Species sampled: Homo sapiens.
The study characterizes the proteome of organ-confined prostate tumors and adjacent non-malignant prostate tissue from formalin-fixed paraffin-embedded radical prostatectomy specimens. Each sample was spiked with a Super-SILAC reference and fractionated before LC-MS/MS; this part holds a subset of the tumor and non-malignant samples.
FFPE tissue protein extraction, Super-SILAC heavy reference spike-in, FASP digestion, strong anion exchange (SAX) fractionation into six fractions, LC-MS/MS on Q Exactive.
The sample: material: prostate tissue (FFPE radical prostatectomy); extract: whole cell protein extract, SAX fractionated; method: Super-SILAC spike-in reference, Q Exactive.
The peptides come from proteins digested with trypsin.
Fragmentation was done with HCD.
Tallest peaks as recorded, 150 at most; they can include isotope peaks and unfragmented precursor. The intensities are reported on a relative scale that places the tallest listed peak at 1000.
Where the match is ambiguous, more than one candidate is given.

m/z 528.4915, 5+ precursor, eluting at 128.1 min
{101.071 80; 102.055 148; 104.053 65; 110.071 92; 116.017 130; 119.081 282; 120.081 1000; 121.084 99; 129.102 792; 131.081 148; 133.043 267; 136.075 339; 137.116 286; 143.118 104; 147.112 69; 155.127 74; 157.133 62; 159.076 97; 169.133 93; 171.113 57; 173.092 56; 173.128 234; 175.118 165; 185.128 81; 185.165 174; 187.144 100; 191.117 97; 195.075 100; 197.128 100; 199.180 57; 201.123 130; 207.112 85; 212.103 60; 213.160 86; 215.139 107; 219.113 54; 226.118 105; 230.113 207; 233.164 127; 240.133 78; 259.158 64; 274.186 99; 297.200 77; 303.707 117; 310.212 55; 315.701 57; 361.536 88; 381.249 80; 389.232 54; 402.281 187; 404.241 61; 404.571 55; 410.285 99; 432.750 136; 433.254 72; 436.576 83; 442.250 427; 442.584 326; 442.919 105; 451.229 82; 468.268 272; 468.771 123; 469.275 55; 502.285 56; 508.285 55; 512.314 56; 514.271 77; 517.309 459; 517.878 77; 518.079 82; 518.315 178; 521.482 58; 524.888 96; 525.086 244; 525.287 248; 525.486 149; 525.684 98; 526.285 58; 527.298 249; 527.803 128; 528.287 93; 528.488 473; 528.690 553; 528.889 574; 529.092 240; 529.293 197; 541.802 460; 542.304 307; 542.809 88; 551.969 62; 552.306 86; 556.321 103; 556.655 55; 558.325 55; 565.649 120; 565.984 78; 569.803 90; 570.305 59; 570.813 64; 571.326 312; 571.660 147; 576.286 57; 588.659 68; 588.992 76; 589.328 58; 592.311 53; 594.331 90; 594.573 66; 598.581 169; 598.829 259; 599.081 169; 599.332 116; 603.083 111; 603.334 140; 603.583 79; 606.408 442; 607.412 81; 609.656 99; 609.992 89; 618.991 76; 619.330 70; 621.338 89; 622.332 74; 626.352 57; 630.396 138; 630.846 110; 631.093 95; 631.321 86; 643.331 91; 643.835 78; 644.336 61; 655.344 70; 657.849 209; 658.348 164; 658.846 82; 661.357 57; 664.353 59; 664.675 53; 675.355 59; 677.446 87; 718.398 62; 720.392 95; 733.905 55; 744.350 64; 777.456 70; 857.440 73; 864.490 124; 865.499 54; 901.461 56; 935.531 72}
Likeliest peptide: TQEKEQIKTLN(deam)NKFASFIDKVR
P(correct): 0.80
Lower-ranked matches: TQEKEQIKTLNN(deam)KFASFIDKVR - 0.15
The site of the modification is ambiguous.
Protein match: Keratin, type II cytoskeletal 8 (KRT8, P05787)
Position in protein: 89-110
Precursor neutral mass: 2637.421 Da
Peak labels (best match):
imm(Q) 101.071
imm(E) 102.055
imm(F) 120.081
imm(F) 13C 121.084
y1 175.118
b2-18 212.103
b2 230.113
y4^2 259.158
y2 274.186
y5^2 315.701
y9^3 361.536
y6^2 389.232
y3 402.281
y10^3 404.241
y7^2 432.750
y7^2 13C 433.254
y11^3 442.250
y11^3 13C 442.584
y11^3 13C2 442.919
y8^2 468.268
y8^2 13C 468.771
y8^2 13C2 469.275
y4 517.309
y4 13C 518.315
precursor-18^5 524.888
precursor-17^5 525.086
precursor-17^5 13C 525.287
precursor-17^5 13C2 525.486
precursor-17^5 13C3 525.684
precursor^5 528.488
precursor^5 13C 528.690
precursor^5 13C2 528.889
precursor^5 13C3 529.092
y9^2 541.802
y9^2 13C 542.304
y9^2 13C2 542.809
y14^3 551.969
y14^3 13C 552.306
b15^3 592.311
y5 630.396
b11^2 657.849
b11^2 13C 658.348
b11^2 13C2 658.846
y12^2 720.392
b6 744.350
y6 777.456
b7 857.440
y7 864.490
y7 13C 865.499
y8 935.531